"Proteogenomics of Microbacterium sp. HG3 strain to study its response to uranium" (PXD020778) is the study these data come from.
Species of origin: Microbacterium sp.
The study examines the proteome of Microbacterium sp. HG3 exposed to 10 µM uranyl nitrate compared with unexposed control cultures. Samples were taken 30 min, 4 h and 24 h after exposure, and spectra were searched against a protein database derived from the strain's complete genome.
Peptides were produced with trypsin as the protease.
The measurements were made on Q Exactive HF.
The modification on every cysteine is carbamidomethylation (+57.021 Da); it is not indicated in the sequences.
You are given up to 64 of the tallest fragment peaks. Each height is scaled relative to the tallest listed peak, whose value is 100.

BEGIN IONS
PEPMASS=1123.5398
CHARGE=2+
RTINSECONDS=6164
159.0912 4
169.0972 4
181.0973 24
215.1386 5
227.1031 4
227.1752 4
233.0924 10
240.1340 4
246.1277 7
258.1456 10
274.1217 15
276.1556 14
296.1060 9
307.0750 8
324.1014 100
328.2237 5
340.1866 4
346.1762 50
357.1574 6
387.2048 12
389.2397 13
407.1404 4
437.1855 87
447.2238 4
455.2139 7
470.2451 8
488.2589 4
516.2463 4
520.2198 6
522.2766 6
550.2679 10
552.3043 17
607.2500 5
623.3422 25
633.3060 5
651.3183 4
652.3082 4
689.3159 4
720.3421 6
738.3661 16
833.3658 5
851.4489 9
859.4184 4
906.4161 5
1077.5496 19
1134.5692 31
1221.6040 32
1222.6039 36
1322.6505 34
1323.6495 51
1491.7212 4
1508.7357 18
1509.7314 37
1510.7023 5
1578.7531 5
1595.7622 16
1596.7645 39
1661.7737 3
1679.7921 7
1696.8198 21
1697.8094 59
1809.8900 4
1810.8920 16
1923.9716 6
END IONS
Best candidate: YCLITSWTSGPELDAYIEK
Est. probability: 99%
Monoisotopic mass: 2245.0613 Da
Precursor neutral mass: 2245.065 Da
Peak annotations: b2 324.1014, b3 437.1855, y12 M+1 1323.6495, y11 M+1 1222.6039, y12 1322.6505, y11 1221.6040, y10 1134.5692, y5 623.3422, y15 1696.8198, y9 1077.5496, y4 552.3043, y14 1595.7622, y6 738.3661, internal-CL 274.1217, y2 276.1556, y3 389.2397, internal-CLI 387.2048, y2-H2O 258.1456, b4 550.2679, y7 851.4489, a2 296.1060, internal-CL-CO 246.1277, y15-NH3 1679.7921, internal-PELD 455.2139, a4 522.2766, b6-H2O 720.3421, internal-LIT 328.2237, b7-H2O 906.4161, b5-H2O 633.3060, internal-IT 215.1386, b5 651.3183, internal-LI 227.1752, internal-PEL 340.1866, internal-PE 227.1031, internal-PELDAY 689.3159, imm W 159.0912, y16 1809.8900